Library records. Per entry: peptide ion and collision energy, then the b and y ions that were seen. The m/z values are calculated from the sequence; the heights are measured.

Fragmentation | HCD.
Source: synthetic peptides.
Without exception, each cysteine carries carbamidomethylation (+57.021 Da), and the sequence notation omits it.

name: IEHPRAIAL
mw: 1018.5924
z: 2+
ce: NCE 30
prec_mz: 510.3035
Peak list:
132.102:115 <y1>
203.139:82 <y2>
243.134:125 <b2>
352.696:48 <b6(2+)>
380.193:240 <b3>
389.240:684 <y7(2+)>
409.238:85 <b7(2+)>
444.756:205 <b8(2+)>
453.761:117 <y8(2+)>
543.361:35 <y5>
640.414:999 <y6>
704.384:32 <b6>
777.473:384 <y7>
817.468:62 <b7>
888.505:79 <b8>
906.516:107 <y8>

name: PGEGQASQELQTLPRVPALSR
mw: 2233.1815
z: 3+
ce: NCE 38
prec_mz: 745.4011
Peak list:
155.081:999 <b2>
175.119:595 <y1>
262.151:105 <y2>
284.124:619 <b3>
341.146:330 <b4>
375.235:37 <y3>
446.272:23 <y4>
448.277:177 <y8(2+)>
469.204:214 <b5>
504.819:89 <y9(2+)>
540.241:102 <b6>
543.325:425 <y5>
555.343:111 <y10(2+)>
619.372:148 <y11(2+)>
627.273:27 <b7>
642.393:125 <y6>
675.914:410 <y12(2+)>
740.436:316 <y13(2+)>
755.332:25 <b8>
804.465:254 <y14(2+)>
847.981:917 <y15(2+)>
883.500:915 <y16(2+)>
895.547:55 <y8>
930.484:28 <b18(2+)>
947.529:162 <y17(2+)>
976.040:469 <y18(2+)>
997.458:32 <b10>
1008.631:20 <y9>
1040.561:173 <y19(2+)>
1069.072:514 <y20(2+)>

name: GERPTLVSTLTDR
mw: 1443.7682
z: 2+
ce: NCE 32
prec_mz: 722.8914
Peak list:
175.119:845 <y1>
187.071:135 <b2>
290.146:60 <y2>
343.172:720 <b3>
391.194:51 <y3>
551.809:133 <y10(2+)>
629.859:467 <y11(2+)>
692.357:270 <y6>
753.425:89 <b7>
791.426:193 <y7>
904.510:105 <y8>
941.505:72 <b9>
1102.610:999 <y10>
1155.637:55 <b11>
1270.664:686 <b12>

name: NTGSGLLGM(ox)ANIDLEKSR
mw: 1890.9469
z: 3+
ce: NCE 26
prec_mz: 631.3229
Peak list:
175.119:14 <y1>
216.098:316 <b2>
262.151:24 <y2>
273.119:33 <b3>
316.690:7 <y5(2+)>
360.151:41 <b4>
374.203:13 <y6(2+)>
390.246:22 <y3>
417.173:5 <b5>
430.745:12 <y7(2+)>
487.767:19 <y8(2+)>
519.289:21 <y4>
523.285:37 <y9(2+)>
530.257:22 <b6>
596.803:48 <y10(2+)>
625.314:999 <y11(2+)>
632.373:53 <y5>
643.341:16 <b7>
681.856:404 <y12(2+)>
738.398:76 <y13(2+)>
747.400:84 <y6>
766.909:283 <y14(2+)>
810.425:245 <y15(2+)>
838.935:958 <y16(2+)>
860.484:31 <y7>
889.459:44 <y17(2+)>
974.527:45 <y8>
1045.564:43 <y9>
1249.620:42 <y11>
1362.705:7 <y12>

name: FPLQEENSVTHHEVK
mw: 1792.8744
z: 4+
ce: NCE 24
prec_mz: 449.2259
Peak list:
147.113:130 <y1>
245.128:183 <b2>
246.181:231 <y2>
250.801:11 <y6(3+)>
256.645:38 <y4(2+)>
283.824:20 <y7(3+)>
312.835:74 <y8(3+)>
325.174:75 <y5(2+)>
350.849:30 <y9(3+)>
358.213:294 <b3>
375.698:678 <y6(2+)>
393.863:7 <y10(3+)>
425.233:411 <y7(2+)>
468.749:835 <y8(2+)>
473.893:17 <b12(3+)>
486.271:382 <b4>
512.283:170 <y4>
517.258:440 <y13(3+)>
525.770:999 <y9(2+)>
549.609:90 <y14(3+)>
590.291:164 <y10(2+)>
615.314:543 <b5>
649.342:93 <y5>
654.813:101 <y11(2+)>
710.336:39 <b12(2+)>
718.842:25 <y12(2+)>
744.356:181 <b6>
750.389:195 <y6>
775.384:7 <y13(2+)>
849.458:34 <y7>
858.399:74 <b7>
936.490:10 <y8>
945.431:13 <b8>

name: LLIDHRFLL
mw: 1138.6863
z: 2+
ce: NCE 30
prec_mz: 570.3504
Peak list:
132.102:39 <y1>
227.175:739 <b2>
245.186:34 <y2>
340.259:38 <b3>
343.211:122 <y5(2+)>
374.727:48 <b6(2+)>
400.724:158 <y6(2+)>
448.261:408 <b7(2+)>
455.286:56 <b4>
457.266:886 <y7(2+)>
504.803:433 <b8(2+)>
513.808:733 <y8(2+)>
548.355:144 <y4>
592.345:33 <b5>
685.414:880 <y5>
748.446:52 <b6>
800.441:807 <y6>
895.515:83 <b7>
913.525:999 <y7>
1008.599:27 <b8>
1026.609:108 <y8>

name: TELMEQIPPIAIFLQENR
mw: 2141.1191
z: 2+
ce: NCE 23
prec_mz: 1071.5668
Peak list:
175.119:29 <y1>
231.098:11 <b2>
289.162:13 <y2>
344.182:55 <b3>
418.204:22 <y3>
475.222:36 <b4>
546.263:21 <y4>
604.265:47 <b5>
649.367:72 <y11(2+)>
659.347:19 <y5>
732.323:186 <b6>
769.938:3 <y13(2+)>
806.416:58 <y6>
834.459:4 <y14(2+)>
845.407:520 <b7>
899.980:8 <y15(2+)>
919.500:27 <y7>
942.460:13 <b8>
956.522:8 <y16(2+)>
990.537:61 <y8>
1152.597:16 <b10>
1200.674:28 <y10>
1223.634:10 <b11>
1297.726:999 <y11>
1336.718:11 <b12>
1410.810:55 <y12>
1538.869:21 <y13>
1667.911:8 <y14>

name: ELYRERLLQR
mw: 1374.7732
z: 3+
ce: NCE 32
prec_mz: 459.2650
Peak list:
175.119:999 <y1>
208.634:53 <y3(2+)>
243.134:148 <b2>
265.176:62 <y4(2+)>
303.178:496 <y2>
343.227:800 <y5(2+)>
407.748:740 <y6(2+)>
424.225:668 <b6(2+)>
480.767:116 <b7(2+)>
485.799:42 <y7(2+)>
529.346:914 <y4>
537.309:707 <b8(2+)>
562.298:116 <b4>
567.331:285 <y8(2+)>
601.338:985 <b9(2+)>
623.873:101 <y9(2+)>
691.341:213 <b5>
960.526:61 <b7>

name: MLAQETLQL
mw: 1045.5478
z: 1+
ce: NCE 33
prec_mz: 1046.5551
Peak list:
245.132:999 <b2>
260.160:268 <y2>
316.169:497 <b3>
373.245:109 <y3>
444.228:480 <b4>
573.270:309 <b5>
674.318:212 <b6>
787.402:64 <b7>
915.460:70 <b8>

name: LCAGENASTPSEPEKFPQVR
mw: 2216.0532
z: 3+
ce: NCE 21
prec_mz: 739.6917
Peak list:
175.119:7 <y1>
274.122:469 <b2>
345.159:136 <b3>
387.735:8 <y6(2+)>
402.181:31 <b4>
499.299:22 <y4>
500.782:65 <y8(2+)>
531.223:62 <b5>
565.304:8 <y9(2+)>
645.266:27 <b6>
646.367:16 <y5>
657.346:146 <y11(2+)>
707.870:62 <y12(2+)>
716.303:44 <b7>
751.386:229 <y13(2+)>
786.904:144 <y14(2+)>
803.335:8 <b8>
843.926:230 <y15(2+)>
904.383:17 <b9>
908.447:69 <y16(2+)>
936.958:379 <y17(2+)>
972.477:999 <y18(2+)>
1000.557:19 <y8>
1052.492:61 <y19(2+)>
1217.510:8 <b12>
1313.685:14 <y11>

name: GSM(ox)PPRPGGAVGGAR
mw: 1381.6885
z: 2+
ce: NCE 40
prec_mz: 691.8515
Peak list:
145.061:35 <b2>
175.119:520 <y1>
246.156:21 <y2>
292.096:33 <b3>
303.178:27 <y3>
360.199:66 <y4>
371.204:85 <y9(2+)>
449.254:29 <y10(2+)>
459.267:38 <y5>
497.781:49 <y11(2+)>
530.305:24 <y6>
546.307:624 <y12(2+)>
587.326:40 <y7>
619.825:8 <y13(2+)>
644.347:66 <y8>
741.400:999 <y9>
924.436:15 <b10>
994.554:12 <y11>

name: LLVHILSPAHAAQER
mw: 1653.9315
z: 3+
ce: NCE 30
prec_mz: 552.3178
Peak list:
175.119:643 <y1>
227.175:856 <b2>
356.180:773 <y6(2+)>
440.225:712 <y8(2+)>
463.303:170 <b4>
483.741:507 <y9(2+)>
503.257:645 <y4>
540.283:638 <y10(2+)>
574.294:999 <y5>
576.387:325 <b5>
596.825:927 <y11(2+)>
665.355:743 <y12(2+)>
711.353:452 <y6>
714.889:456 <y13(2+)>
782.390:116 <y7>
879.443:127 <y8>
944.593:304 <b9>
966.475:379 <y9>
1079.559:398 <y10>

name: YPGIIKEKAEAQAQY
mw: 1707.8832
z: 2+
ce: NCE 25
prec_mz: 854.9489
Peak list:
182.081:8 <y1>
261.123:55 <b2>
310.140:159 <y2>
318.145:85 <b3>
381.177:94 <y3>
431.229:166 <b4>
509.235:48 <y4>
544.313:109 <b5>
565.316:9 <b10(2+)>
580.273:55 <y5>
600.835:15 <b11(2+)>
639.838:11 <y11(2+)>
664.864:189 <b12(2+)>
672.408:55 <b6>
696.380:5 <y12(2+)>
700.383:324 <b13(2+)>
724.891:83 <y13(2+)>
764.412:999 <b14(2+)>
773.417:243 <y14(2+)>
780.352:26 <y7>
801.451:43 <b7>
908.447:33 <y8>
929.545:53 <b8>
1000.583:43 <b9>
1037.490:58 <y9>
1129.625:82 <b10>
1165.585:86 <y10>
1200.662:76 <b11>
1278.669:87 <y11>
1328.721:95 <b12>
1391.753:5 <y12>
1399.758:99 <b13>
1448.774:25 <y13>